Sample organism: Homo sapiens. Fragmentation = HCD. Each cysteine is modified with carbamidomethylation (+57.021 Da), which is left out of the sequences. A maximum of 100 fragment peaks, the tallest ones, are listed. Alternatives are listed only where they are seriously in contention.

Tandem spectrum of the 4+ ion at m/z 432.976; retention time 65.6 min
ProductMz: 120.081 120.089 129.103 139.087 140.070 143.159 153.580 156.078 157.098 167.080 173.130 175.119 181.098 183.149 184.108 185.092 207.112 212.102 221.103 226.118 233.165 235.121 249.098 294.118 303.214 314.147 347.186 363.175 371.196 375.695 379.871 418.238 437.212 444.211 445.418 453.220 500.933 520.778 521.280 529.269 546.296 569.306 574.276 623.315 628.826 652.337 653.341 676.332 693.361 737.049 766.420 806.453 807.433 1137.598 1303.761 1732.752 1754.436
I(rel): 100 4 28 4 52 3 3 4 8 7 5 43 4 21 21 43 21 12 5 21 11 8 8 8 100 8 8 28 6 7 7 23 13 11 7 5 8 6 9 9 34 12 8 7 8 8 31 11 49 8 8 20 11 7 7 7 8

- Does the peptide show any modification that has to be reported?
  Negative.

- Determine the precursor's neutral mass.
  1727.875 Da, the result of (m/z minus 1.00728) times 4.

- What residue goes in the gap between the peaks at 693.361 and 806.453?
  For a gap of 113.092, the match is leucine or isoleucine (L/I), with residue mass 113.084.

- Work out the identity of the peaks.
  175.119 (y1) | 303.214 (y2) | 418.238 (y3) | 546.296 (y4) | 693.361 (y5) | 347.186 (y5(2+)) | 806.453 (y6) | 520.778 (y8(2+)) | 1137.598 (y9) | 569.306 (y9(2+)) | 379.871 (y9(3+)) | 375.695 (y12(4+)) | 529.269 (y4-NH3) | 676.332 (y5-NH3) | 628.826 (y10-H2O(2+)) | 212.102 (b2-H2O) | 437.212 (b4-H2O) | 574.276 (b5-H2O) | 453.220 (b8-H2O(2+)) | 157.098 (internal-PS-CO) | 167.080 (internal-PS-H2O) | 185.092 (internal-PS) | 226.118 (internal-PQ) | 363.175 (internal-PQH) | 120.081 (imm(F))

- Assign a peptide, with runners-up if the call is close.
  {"QTPQHPSFLFQDKR": 0.99}